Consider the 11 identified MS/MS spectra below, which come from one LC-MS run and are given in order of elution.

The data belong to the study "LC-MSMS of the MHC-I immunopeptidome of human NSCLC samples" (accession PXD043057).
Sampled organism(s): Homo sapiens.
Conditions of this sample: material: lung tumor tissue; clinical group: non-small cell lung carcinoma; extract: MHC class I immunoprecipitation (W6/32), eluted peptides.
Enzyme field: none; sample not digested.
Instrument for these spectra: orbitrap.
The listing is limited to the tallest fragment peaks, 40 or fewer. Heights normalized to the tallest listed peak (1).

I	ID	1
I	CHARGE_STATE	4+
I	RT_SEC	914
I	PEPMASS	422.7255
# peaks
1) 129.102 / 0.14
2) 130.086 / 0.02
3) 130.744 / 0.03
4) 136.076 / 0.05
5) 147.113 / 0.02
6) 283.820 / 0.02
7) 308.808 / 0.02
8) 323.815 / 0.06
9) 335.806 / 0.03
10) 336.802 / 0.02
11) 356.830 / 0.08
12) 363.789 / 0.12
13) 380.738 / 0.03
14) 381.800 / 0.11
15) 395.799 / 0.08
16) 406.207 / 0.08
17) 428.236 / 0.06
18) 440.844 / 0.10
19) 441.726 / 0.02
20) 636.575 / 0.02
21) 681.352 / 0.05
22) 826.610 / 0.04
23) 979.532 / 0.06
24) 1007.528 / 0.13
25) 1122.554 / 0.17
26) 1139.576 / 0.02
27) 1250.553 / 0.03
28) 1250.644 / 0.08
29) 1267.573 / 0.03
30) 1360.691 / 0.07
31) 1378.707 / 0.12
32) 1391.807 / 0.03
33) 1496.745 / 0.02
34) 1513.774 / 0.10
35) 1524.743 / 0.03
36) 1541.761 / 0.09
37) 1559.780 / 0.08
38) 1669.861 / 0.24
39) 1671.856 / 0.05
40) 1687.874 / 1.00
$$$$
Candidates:
  RRDQKWHDKQYK: 99%
Precursor mass error: +1.6 ppm
Share of listed intensity explained: 62%
Backbone bonds with an ion: 6 of 11
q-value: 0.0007
From protein: Small ribosomal subunit protein uS12 (RPS23, P62266)
Species: Homo sapiens
Marked peaks:
y1-H2O 129.10
y1-NH3 130.09
imm(Y) 136.08
y1 147.11
b3 428.24
y5 681.35
a7 979.53
b7 1007.53
b8 1122.55
b9 1250.64
b10-H2O 1360.69
b10 1378.71
y11-H2O 1513.77
b11-NH3 1524.74
b11 1541.76
p 1687.87

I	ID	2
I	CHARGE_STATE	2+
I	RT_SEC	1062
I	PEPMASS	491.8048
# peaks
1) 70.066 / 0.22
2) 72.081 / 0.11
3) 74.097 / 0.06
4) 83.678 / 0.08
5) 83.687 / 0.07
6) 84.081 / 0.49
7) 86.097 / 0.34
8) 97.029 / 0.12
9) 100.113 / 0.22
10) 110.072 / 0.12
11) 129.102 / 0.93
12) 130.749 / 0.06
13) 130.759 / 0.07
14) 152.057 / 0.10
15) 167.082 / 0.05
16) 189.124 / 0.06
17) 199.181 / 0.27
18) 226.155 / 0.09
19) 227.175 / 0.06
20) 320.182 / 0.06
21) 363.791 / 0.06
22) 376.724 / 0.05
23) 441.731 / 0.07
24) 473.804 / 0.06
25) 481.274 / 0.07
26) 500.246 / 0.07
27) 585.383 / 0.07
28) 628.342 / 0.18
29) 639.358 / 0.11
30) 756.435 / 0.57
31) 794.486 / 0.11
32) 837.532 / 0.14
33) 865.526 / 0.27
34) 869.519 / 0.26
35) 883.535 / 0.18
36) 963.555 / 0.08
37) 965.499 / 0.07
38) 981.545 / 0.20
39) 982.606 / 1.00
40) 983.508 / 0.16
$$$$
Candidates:
  ILKKSSHAV: 99%
Precursor mass error: -2.1 ppm
Share of listed intensity explained: 55%
Backbone bonds with an ion: 6 of 8
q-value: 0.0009
From protein: Ataxin-10 (ATXN10, Q9UBB4)
Species: Homo sapiens
Marked peaks:
imm(V) 72.08
imm(K-NH3) 84.08
imm(L/I) 86.10
imm(H) 110.07
y2 189.12
a2 199.18
b2 227.18
y5 500.25
y6 628.34
y7 756.44
b7 794.49
a8 837.53
b8 865.53
y8 869.52
p 982.61

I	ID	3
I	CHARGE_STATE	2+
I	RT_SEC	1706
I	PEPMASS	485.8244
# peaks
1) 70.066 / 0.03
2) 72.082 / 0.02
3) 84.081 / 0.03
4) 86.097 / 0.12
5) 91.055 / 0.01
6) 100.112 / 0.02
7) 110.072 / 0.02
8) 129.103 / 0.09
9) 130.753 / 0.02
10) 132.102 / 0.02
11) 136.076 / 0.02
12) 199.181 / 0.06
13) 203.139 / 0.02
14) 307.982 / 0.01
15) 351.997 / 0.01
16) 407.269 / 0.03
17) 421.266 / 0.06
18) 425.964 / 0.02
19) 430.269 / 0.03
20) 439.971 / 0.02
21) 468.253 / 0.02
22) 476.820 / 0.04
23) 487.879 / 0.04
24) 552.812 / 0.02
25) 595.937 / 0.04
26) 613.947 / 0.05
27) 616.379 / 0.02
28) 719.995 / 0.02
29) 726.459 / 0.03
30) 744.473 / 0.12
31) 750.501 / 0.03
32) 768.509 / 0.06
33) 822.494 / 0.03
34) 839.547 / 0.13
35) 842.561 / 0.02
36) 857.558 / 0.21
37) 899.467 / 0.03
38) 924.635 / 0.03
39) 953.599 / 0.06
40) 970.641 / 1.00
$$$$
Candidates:
  LLKRKEAL: 98%
Precursor mass error: +0.8 ppm
Share of listed intensity explained: 71%
Backbone bonds with an ion: 5 of 7
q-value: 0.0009
From protein: Actin filament-associated protein 1 (AFAP1, Q8N556)
Species: Homo sapiens
Marked peaks:
imm(K-NH3) 84.08
imm(L/I) 86.10
y1 132.10
a2 199.18
y2 203.14
p-H2O++ 476.82
y5 616.38
y6-H2O 726.46
y6 744.47
b6-H2O 750.50
b6 768.51
b7 839.55
y7 857.56
p 970.64

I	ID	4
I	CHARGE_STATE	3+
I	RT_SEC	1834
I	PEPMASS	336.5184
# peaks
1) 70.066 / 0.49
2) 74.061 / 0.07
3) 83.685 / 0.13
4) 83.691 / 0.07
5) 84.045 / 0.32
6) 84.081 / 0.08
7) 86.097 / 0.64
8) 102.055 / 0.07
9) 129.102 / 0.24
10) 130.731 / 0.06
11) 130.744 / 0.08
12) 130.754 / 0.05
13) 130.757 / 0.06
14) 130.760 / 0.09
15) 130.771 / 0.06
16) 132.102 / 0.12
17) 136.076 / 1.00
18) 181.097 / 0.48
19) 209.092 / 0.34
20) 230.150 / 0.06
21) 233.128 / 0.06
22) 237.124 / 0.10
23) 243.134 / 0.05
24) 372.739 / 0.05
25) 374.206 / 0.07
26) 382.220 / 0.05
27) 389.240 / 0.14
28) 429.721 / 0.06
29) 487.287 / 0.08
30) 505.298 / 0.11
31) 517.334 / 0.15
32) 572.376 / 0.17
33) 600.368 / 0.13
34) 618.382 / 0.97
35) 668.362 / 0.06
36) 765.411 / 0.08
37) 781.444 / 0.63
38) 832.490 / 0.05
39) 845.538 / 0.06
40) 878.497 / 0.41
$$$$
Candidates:
  EPYTKKEL: 99%
Precursor mass error: -0.1 ppm
Share of listed intensity explained: 74%
Backbone bonds with an ion: 7 of 7
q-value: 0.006
From protein: Signal transducer and activator of transcription 1-alpha/beta (STAT1, P42224)
Species: Homo sapiens
Marked peaks:
imm(P) 70.07
imm(T) 74.06
imm(E-H2O) 84.05
imm(K-NH3) 84.08
imm(L/I) 86.10
a1 102.06
y1 132.10
imm(Y) 136.08
b2-H2O 209.09
int(TK) 230.15
y2-H2O 243.13
b6++ 374.21
y6-H2O++ 382.22
y3 389.24
b7-H2O++ 429.72
int(TKKE) 487.29
y4 517.33
y5-H2O 600.37
y5 618.38
y6 781.44
y7 878.50

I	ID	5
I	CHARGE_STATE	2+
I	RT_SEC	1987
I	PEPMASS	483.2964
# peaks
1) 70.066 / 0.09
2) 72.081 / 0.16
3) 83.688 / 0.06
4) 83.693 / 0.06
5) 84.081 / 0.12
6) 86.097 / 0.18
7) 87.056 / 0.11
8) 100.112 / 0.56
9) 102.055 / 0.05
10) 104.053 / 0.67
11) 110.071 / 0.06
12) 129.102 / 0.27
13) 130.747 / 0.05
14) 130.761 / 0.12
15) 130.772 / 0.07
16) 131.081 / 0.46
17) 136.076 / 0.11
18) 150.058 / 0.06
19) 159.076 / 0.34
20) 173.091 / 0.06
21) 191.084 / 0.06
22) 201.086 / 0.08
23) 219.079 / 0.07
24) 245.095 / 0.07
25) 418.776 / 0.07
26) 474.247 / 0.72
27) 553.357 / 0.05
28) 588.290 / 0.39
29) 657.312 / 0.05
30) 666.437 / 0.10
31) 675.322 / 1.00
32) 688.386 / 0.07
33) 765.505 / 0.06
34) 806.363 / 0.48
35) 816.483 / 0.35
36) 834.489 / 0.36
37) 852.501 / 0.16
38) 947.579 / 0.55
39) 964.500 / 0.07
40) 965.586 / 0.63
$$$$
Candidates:
  EAVLRHKL: 99%
Precursor mass error: -3.7 ppm
Share of listed intensity explained: 26%
Backbone bonds with an ion: 5 of 7
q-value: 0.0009
From protein: GDH/6PGL endoplasmic bifunctional protein (H6PD, O95479)
Species: Homo sapiens
Marked peaks:
imm(V) 72.08
imm(K-NH3) 84.08
imm(L/I) 86.10
a1 102.06
imm(H) 110.07
a2 173.09
b2 201.09
y7++ 418.78
y4 553.36
y5 666.44
b6-H2O 688.39
y6 765.51
b7-H2O 816.48
b7 834.49
p 965.59
Apparently also in the isolation window: SAMSNPRAM, 2+, precursor 482.72. Ions: y1 150.06, b2 159.08, y4 474.25, y5 588.29, y6 675.32, y7 806.36

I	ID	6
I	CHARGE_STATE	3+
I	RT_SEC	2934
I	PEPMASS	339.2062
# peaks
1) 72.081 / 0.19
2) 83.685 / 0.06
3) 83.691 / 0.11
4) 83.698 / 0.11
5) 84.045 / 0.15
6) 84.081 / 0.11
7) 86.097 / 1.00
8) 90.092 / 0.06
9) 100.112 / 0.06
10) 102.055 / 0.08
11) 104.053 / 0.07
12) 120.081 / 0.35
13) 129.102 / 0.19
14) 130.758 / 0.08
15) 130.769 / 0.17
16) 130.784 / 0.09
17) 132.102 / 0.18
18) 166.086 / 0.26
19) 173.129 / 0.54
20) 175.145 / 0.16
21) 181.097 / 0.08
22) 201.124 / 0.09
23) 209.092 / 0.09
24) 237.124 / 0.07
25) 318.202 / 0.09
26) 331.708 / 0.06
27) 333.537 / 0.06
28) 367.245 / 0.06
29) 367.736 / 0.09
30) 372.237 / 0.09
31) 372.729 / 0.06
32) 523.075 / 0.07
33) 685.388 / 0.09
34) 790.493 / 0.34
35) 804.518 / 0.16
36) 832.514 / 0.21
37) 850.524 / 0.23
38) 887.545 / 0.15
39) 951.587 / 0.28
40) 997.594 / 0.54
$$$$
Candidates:
  QPGIRKVAF: 99%
Precursor mass error: -0.7 ppm
Share of listed intensity explained: 47%
Backbone bonds with an ion: 5 of 8
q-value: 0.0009
From protein: Aldehyde dehydrogenase family 16 member A1 (ALDH16A1, Q8IZ83)
Species: Homo sapiens
Marked peaks:
imm(V) 72.08
imm(Q-NH3) 84.05
imm(K-NH3) 84.08
imm(L/I) 86.10
imm(F) 120.08
y1 166.09
b2-NH3 209.09
y2 237.12
b6-H2O++ 331.71
y6++ 367.25
y7 790.49
b8-H2O 832.51
b8 850.52
y8 887.55

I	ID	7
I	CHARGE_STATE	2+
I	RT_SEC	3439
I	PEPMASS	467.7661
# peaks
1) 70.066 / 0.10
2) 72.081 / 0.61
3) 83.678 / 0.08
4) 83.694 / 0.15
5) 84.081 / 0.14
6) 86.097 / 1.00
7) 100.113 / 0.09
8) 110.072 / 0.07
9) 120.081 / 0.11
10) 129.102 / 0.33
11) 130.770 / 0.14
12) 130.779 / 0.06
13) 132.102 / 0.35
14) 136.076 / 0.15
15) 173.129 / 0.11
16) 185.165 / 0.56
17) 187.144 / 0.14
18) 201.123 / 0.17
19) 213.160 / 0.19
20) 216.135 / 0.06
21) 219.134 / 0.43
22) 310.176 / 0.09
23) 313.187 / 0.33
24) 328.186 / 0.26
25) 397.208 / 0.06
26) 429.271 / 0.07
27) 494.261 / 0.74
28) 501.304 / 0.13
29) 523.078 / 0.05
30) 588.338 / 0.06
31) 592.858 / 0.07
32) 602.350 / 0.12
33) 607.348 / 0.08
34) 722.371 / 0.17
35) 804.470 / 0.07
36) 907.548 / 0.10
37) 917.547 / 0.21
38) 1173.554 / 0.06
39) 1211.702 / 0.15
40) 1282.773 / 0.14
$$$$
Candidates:
  VLDIPSKY: 95%
Precursor mass error: +0.5 ppm
Share of listed intensity explained: 56%
Backbone bonds with an ion: 5 of 7
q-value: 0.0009
From protein: Lysine-specific demethylase 5A (KDM5A, P29375)
Species: Homo sapiens
Marked peaks:
imm(P) 70.07
imm(V) 72.08
imm(K-NH3) 84.08
imm(L/I) 86.10
imm(Y) 136.08
a2 185.17
b2 213.16
int(SK) 216.14
y2 310.18
int(PSK) 313.19
b3 328.19
y3 397.21
y4 494.26
y5 607.35
y6 722.37

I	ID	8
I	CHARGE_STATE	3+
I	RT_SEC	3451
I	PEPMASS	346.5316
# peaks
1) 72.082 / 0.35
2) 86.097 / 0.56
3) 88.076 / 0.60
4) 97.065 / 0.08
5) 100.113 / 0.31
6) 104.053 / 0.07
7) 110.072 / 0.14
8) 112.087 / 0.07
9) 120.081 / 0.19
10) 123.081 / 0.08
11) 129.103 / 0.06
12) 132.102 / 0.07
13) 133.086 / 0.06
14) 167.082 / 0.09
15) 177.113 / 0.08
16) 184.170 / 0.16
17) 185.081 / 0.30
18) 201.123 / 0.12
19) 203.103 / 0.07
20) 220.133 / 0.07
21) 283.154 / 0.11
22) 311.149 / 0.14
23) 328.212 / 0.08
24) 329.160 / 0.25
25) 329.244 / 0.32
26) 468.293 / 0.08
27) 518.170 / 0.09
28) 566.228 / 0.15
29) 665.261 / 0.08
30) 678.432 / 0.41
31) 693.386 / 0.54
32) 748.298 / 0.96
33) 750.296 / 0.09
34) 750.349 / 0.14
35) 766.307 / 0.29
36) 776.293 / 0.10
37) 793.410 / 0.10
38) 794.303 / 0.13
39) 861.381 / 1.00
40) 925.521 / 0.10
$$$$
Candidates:
  VEMPLAHKL: 90%
Precursor mass error: -0.9 ppm
Share of listed intensity explained: 21%
Backbone bonds with an ion: 3 of 8
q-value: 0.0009
From protein: Serpin H1 (SERPINH1, P50454)
Species: Homo sapiens
Marked peaks:
imm(V) 72.08
imm(L/I) 86.10
imm(M) 104.05
imm(H) 110.07
y1 132.10
a2 201.12
y4 468.29
y6 678.43

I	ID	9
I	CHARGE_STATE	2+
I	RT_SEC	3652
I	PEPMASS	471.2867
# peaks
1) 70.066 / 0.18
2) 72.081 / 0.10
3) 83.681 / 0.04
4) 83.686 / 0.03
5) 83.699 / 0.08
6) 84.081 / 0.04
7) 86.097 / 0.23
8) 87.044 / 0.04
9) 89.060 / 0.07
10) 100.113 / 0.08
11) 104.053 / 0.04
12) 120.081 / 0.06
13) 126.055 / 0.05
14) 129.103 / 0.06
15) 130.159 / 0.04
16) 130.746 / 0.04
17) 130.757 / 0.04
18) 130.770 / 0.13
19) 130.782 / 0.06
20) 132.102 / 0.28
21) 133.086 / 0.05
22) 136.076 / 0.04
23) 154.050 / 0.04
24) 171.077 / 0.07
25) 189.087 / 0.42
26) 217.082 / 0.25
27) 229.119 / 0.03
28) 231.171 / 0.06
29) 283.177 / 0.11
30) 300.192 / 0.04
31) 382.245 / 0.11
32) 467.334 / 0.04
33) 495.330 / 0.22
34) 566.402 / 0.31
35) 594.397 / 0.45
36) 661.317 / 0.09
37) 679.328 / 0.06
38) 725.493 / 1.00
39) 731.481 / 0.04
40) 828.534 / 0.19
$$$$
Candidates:
  SEPGKVIVL: 85%
Precursor mass error: -0.5 ppm
Share of listed intensity explained: 65%
Backbone bonds with an ion: 3 of 8
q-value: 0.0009
From protein: Interferon-induced helicase C domain-containing protein 1 (IFIH1, Q9BYX4)
Species: Homo sapiens
Marked peaks:
imm(P) 70.07
imm(V) 72.08
imm(K-NH3) 84.08
imm(L/I) 86.10
y1 132.10
a2 189.09
b2 217.08
y2 231.17
int(PGK) 283.18
int(PGKV) 382.25
int(PGKVI) 495.33
int(PGKVIV) 594.40
y7 725.49

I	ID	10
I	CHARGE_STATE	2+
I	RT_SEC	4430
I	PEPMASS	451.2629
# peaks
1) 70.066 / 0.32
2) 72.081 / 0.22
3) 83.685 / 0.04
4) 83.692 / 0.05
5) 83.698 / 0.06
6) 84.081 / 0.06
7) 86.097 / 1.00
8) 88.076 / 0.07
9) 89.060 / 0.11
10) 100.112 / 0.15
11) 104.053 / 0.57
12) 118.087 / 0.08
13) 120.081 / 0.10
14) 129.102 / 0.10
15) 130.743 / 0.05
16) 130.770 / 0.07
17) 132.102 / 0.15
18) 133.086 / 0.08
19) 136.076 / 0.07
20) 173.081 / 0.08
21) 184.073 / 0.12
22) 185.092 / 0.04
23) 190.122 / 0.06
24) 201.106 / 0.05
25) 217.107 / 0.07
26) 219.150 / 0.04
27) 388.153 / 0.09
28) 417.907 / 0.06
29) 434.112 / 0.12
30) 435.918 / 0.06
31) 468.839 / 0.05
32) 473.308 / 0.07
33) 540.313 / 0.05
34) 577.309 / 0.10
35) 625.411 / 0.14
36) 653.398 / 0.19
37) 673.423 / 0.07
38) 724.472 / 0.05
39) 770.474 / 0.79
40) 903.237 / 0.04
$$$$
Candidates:
  MPSLKNLV: 95%
Precursor mass error: +1.1 ppm
Share of listed intensity explained: 62%
Backbone bonds with an ion: 4 of 7
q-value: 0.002
From protein: Myeloid cell nuclear differentiation antigen (MNDA, P41218)
Species: Homo sapiens
Marked peaks:
imm(P) 70.07
imm(V) 72.08
imm(K-NH3) 84.08
imm(L/I) 86.10
imm(M) 104.05
y1 118.09
int(PS) 185.09
a2 201.11
y4 473.31
int(PSLKN) 540.31
int(PSLKNL) 653.40
y6 673.42
y7 770.47

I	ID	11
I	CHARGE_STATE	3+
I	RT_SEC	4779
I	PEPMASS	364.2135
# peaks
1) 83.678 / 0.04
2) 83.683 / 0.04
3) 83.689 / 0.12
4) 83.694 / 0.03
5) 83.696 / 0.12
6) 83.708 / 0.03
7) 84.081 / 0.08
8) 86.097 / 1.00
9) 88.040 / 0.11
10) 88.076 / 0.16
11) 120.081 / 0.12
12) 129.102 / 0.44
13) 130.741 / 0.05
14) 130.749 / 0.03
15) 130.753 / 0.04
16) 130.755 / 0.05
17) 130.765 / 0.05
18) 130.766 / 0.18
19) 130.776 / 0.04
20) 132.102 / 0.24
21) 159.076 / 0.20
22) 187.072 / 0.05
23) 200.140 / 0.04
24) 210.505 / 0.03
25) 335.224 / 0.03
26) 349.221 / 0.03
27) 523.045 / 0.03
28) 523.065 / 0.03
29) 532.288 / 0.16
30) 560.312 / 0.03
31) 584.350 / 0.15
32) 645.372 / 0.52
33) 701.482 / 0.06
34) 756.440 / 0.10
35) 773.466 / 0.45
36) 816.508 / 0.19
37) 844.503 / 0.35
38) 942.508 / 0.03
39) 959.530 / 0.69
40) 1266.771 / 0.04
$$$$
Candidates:
  DAKIRIFDL: 99%
Precursor mass error: +0.4 ppm
Share of listed intensity explained: 64%
Backbone bonds with an ion: 5 of 8
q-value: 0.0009
Marked peaks:
imm(K-NH3) 84.08
imm(L/I) 86.10
a1 88.04
imm(F) 120.08
y1 132.10
a2 159.08
b2 187.07
int(AK) 200.14
b6++ 349.22
int(RIFD) 532.29
b5 584.35
y5-H2O 645.37
a7 816.51
b7 844.50
b8-NH3 942.51
b8 959.53